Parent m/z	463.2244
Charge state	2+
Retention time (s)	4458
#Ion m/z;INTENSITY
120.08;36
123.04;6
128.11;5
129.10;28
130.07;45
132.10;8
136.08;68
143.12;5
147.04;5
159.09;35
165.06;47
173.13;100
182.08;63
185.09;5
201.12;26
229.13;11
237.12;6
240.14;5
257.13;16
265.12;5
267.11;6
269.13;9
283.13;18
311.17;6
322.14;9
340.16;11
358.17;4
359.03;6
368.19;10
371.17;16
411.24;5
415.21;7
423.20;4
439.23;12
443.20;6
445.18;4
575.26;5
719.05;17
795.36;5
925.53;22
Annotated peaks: 182.08 is y1, 283.13 is y2, 201.12 is b2, 265.12 is y2-H2O, 311.17 is b4-H2O, 368.19 is b5-H2O, 439.23 is b6-H2O, 173.13 is a2, 257.13 is internal-AGGA, 136.08 is immonium Y, 159.09 is immonium W
Match: TVAGGAWTY - fairly confident
Modified residues: none | Molecular formula: C43H60N10O13 | Theoretical neutral mass: 924.4341 Da | Error: +0.1 ppm | Share of listed intensity explained: 51% | Backbone bonds with an ion: 3 of 8 | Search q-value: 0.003 | Source protein: Large ribosomal subunit protein eL43 (RPL37A, P61513) | Species: Homo sapiens | Order taken from the database: T1-V2, A3-W7

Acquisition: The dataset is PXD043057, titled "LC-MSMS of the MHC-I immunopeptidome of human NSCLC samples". Species of origin: Homo sapiens. No protease step here; the peptides were measured undigested. The measurements were made on orbitrap.